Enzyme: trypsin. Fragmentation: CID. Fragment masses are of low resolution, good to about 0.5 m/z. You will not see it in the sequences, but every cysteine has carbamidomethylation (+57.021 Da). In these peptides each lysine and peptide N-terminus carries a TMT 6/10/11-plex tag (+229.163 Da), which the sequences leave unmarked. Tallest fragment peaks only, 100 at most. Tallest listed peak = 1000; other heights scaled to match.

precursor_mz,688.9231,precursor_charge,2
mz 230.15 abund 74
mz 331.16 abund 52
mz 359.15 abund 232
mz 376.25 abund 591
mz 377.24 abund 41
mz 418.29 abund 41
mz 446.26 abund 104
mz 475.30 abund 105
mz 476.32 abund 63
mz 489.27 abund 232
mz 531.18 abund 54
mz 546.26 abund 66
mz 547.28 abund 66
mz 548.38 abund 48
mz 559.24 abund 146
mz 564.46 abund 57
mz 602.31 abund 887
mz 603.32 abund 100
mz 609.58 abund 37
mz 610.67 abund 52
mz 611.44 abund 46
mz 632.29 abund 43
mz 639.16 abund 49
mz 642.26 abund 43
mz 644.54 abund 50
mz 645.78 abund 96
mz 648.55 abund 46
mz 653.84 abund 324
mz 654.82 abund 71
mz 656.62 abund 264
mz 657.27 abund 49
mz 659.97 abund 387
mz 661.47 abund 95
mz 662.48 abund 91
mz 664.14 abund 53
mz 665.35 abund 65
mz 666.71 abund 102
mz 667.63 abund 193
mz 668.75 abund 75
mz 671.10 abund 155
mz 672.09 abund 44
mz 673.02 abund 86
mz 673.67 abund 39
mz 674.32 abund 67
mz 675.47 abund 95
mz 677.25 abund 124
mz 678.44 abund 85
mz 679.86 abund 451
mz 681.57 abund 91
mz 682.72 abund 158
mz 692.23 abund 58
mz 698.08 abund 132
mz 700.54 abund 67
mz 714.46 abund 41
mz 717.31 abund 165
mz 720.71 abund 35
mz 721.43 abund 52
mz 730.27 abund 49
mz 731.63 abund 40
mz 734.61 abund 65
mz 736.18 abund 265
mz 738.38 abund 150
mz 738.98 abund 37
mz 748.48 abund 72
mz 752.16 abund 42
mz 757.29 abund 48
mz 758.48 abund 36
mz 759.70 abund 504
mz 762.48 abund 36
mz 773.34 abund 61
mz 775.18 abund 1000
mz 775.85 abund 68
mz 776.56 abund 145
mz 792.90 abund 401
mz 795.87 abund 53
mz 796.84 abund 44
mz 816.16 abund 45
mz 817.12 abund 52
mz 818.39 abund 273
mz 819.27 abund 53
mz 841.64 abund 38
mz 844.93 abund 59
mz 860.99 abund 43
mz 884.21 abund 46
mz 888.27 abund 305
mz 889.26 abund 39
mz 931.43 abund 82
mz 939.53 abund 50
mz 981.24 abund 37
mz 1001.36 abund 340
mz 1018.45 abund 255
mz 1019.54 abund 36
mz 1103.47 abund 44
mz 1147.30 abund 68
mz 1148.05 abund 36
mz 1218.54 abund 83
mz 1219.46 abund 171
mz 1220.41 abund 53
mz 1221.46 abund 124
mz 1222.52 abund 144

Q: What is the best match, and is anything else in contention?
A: ESITDIIK
Certainty: very strong
Close rivals: nothing close

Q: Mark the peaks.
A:
  331.16 a1+
  376.25 y1+
  377.24 y1+ 13C
  446.26 b2+
  489.27 y2+
  531.18 a3+
  559.24 b3+
  602.31 y3+
  603.32 y3+ 13C
  642.26 b4-H2O+
  679.86 precursor-H2O++
  717.31 y4+
  757.29 b5-H2O+
  775.18 b5+
  818.39 y5+
  819.27 y5+ 13C
  888.27 b6+
  889.26 b6+ 13C
  931.43 y6+
  1001.36 b7+
  1018.45 y7+
  1019.54 y7+ 13C

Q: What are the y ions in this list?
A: y1, y2, y3, y4, y5, y6 and y7.

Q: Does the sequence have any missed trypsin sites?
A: Missed cleavages: none.